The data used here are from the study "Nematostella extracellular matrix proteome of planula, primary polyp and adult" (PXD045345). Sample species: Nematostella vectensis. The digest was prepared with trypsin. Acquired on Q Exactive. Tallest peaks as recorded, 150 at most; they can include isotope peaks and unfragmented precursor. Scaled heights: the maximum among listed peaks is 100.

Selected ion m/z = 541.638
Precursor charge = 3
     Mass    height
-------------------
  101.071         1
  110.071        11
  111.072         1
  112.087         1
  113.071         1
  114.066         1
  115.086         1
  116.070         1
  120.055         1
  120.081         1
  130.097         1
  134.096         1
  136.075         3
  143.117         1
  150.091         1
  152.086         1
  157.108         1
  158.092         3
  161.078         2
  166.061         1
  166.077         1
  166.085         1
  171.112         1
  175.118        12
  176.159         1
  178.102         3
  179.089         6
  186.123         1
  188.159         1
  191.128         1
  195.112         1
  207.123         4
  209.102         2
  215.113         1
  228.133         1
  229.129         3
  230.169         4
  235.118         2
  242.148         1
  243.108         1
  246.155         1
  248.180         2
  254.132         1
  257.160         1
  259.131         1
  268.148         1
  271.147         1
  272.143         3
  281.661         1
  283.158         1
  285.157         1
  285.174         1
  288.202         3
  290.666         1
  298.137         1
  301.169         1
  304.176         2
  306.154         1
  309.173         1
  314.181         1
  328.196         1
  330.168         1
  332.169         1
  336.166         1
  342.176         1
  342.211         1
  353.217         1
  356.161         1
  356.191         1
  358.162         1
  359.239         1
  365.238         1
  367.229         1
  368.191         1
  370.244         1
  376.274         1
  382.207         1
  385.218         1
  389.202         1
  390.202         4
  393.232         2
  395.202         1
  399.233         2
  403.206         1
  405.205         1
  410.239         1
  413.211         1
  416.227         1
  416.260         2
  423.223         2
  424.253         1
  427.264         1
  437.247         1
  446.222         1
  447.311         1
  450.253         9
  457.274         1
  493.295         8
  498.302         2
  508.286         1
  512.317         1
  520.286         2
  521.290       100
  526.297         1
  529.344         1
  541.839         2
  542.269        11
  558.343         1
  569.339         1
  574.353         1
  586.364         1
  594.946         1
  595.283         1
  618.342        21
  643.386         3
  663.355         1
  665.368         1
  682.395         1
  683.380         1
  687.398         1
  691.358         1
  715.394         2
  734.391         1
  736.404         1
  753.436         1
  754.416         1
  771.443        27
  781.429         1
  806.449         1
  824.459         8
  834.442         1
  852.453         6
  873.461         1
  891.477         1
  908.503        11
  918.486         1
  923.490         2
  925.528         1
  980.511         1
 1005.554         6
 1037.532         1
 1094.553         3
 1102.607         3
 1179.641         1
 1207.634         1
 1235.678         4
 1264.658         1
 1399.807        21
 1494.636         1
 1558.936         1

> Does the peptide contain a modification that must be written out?
Yes: a TMT 6/10/11-plex tag on the N-terminus.

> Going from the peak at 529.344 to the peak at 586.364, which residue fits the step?
The step is 57.020; glycine (G) has residue mass 57.021 and matches it.

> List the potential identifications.
1. (tmt)-YGAPPHAGGGIGLAR | 0.99

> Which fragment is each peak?
110.071 imm H; 112.087 imm R-NH3; 136.075 imm Y; 143.117 internal-GI-CO; 157.108 y1-H2O; 158.092 y1-NH3; 171.112 internal-GI; 175.118 y1; 195.112 internal-PP; 207.123 internal-PH-CO; 209.102 internal-HA; 228.133 internal-GGI; 229.129 y2-NH3; 230.169 intact tag; 235.118 internal-PH; 242.148 internal-GLA; 243.108 internal-AGGG; 246.155 y2; 285.157 internal-GGGI; 285.174 y6-NH3^2; 306.154 internal-PHA; 332.169 internal-PPH; 342.211 y3-NH3; 359.239 y3; 365.238 a1; 393.232 b1; 399.233 y4-NH3; 403.206 internal-APPH; 416.260 y4; 450.253 b2; 493.295 a3; 512.317 y5-NH3; 521.290 b3; 529.344 y5; 569.339 y6-NH3; 586.364 y6; 618.342 b4; 643.386 y7; 683.380 y8-NH3; 687.398 a5; 715.394 b5; 754.416 y9-NH3; 771.443 y9; 824.459 a6; 834.442 b6-H2O; 852.453 b6; 891.477 y10-NH3; 908.503 y10; 923.490 b7; 980.511 b8; 1005.554 y11; 1037.532 b9; 1094.553 b10; 1102.607 y12; 1179.641 a11; 1207.634 b11; 1264.658 b12